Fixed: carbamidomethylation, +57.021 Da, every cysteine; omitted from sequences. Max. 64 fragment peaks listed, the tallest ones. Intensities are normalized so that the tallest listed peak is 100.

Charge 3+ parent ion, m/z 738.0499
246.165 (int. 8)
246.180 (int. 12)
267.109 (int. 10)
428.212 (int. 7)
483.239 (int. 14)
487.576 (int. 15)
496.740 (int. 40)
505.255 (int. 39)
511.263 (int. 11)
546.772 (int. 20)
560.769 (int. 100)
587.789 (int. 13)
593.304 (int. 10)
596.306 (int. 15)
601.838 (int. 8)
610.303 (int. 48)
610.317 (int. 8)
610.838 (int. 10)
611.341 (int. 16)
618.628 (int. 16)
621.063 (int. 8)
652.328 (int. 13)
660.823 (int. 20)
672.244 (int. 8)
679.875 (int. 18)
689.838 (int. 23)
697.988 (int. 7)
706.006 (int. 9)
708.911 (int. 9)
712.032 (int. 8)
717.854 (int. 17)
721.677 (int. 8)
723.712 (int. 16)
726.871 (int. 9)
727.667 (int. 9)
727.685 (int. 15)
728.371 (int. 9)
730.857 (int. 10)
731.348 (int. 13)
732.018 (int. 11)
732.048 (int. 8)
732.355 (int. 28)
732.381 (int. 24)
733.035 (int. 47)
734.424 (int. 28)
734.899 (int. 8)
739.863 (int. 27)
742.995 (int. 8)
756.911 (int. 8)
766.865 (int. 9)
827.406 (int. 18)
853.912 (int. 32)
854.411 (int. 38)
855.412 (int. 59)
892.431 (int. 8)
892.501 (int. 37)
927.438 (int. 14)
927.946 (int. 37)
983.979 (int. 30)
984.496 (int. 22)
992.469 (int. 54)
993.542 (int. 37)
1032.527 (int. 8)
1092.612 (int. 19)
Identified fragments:
246.180  y2
734.424  y6
892.501  y8
993.542  y9
1092.612  y10
610.838  y11^2
855.412  b7
428.212  b7^2
992.469  b8
496.740  b8^2
560.769  b9^2
610.303  b10^2
660.823  b11^2
739.863  b13^2
853.912  b15^2
927.438  b16^2
983.979  b17^2
601.838  y11-H2O^2
734.899  y13-H2O^2
730.857  b13-H2O^2
731.348  b13-NH3^2
732.048  precursor-H2O^3
732.381  precursor-NH3^3
267.109  int. EH
854.411  b15^2 M+1
Candidate: RGHVFEEHQVTGTPMFIVK 99%
PTMs: none
Theoretical neutral mass: 2211.1259 Da
Matched intensity: 55%
Measured neutral mass: 2211.128 Da
Residues whose order the peaks leave open: R1-E7, G12-T13, P14-M15, V18-K19

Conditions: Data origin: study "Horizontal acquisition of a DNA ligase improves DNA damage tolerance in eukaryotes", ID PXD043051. This sample is of Adineta vaga origin. Experimental condition: material: whole animal soluble protein extract. Proteins were proteolysed with trypsin. The instrument in this experiment was timsTOF Pro.